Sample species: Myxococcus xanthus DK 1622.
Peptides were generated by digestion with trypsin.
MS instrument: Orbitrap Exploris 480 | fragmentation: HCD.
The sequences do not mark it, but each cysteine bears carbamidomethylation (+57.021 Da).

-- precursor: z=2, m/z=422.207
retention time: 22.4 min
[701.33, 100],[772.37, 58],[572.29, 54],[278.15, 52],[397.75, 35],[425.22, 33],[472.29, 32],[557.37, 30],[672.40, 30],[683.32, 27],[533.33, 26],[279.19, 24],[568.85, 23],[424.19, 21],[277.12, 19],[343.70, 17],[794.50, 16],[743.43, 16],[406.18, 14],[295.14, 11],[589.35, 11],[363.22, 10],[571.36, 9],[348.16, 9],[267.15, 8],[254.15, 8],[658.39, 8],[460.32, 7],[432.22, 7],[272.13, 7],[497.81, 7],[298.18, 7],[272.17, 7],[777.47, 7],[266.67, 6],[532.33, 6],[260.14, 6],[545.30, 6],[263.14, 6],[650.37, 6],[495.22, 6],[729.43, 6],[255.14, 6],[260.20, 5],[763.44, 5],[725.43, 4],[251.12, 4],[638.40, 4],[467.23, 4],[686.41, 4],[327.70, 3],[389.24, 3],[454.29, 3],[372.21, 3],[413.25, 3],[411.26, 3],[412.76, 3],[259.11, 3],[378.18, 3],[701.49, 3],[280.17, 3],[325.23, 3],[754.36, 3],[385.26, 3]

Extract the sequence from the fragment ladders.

The neutral mass is 842.399 Da for the 2+ precursor at m/z 422.207.

Series: y; read from: C-terminus; start: water plus a proton (19.018):
y2 278.15: +259.13 = possibly K + M
y3 425.22: +147.07 = F
y4 572.29: +147.07 = F
y5 701.33: +129.04 = E
y6 772.37: +71.04 = A
MH+ minus the last y ion: 71.04 = A

Result: AAEFF[259.13 Da], incomplete where a mass is shown.

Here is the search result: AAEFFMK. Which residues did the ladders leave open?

Gap 259.13 -> MK (259.135)
Peptide mass: 842.400 Da (calculated).

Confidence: 99%
Explained peaks:
m/z 701.33: y5
m/z 772.37: y6
m/z 572.29: y4
m/z 278.15: y2
m/z 425.22: y3
m/z 683.32: y5-H2O
m/z 424.19: EFF internal
m/z 406.18: EFF-H2O internal
m/z 348.16: AEF internal
m/z 272.13: b3
m/z 260.14: y2-H2O
m/z 495.22: AEFF internal
m/z 754.36: y6-H2O